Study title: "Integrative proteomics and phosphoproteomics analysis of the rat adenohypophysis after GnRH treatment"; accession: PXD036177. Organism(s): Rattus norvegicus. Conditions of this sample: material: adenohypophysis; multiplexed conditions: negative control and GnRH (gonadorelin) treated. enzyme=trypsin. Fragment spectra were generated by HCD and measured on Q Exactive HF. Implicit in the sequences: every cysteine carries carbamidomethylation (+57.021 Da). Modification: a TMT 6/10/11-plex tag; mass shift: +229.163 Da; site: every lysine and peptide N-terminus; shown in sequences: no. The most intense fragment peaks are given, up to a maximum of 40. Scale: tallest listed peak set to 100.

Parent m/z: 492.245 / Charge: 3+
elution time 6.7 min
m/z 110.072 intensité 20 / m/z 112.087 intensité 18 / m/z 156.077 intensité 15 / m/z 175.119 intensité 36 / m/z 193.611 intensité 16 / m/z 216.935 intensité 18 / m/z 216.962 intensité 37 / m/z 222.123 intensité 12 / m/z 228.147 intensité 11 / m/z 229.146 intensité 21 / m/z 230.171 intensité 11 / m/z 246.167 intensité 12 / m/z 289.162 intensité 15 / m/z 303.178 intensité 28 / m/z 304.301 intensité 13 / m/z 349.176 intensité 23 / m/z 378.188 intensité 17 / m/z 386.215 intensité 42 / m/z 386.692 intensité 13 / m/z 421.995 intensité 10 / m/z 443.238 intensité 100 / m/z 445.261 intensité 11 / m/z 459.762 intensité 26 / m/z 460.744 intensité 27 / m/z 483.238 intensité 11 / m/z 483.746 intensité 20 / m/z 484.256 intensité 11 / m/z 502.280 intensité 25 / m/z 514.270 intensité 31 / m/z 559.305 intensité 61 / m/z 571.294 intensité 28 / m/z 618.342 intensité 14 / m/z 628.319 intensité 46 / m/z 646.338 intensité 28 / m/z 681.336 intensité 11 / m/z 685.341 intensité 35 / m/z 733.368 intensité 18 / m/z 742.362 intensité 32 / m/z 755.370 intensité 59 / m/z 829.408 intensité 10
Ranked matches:
#1 TGGGGSSGGGGAGPGGR (near certain, 99%)
PTMs: only the fixed ones
Theoretical neutral mass: 1473.7123 Da
Cleavages seen: 13 of 16
Measured neutral mass: 1473.713 Da
Assignments: 112.087 -> immonium R-NH3 | 175.119 -> y1 | 193.611 -> y4²⁺ | 222.123 -> y5²⁺ | 230.171 -> whole tag | 289.162 -> y3 | 386.215 -> y4 | 443.238 -> y5 | 445.261 -> b3 | 502.280 -> b4 | 514.270 -> y6 | 559.305 -> b5 | 571.294 -> y7 | 618.342 -> a6 | 628.319 -> y8 | 646.338 -> b6 | 685.341 -> y9 | 733.368 -> b7 | 742.362 -> y10 | 829.408 -> b9-H2O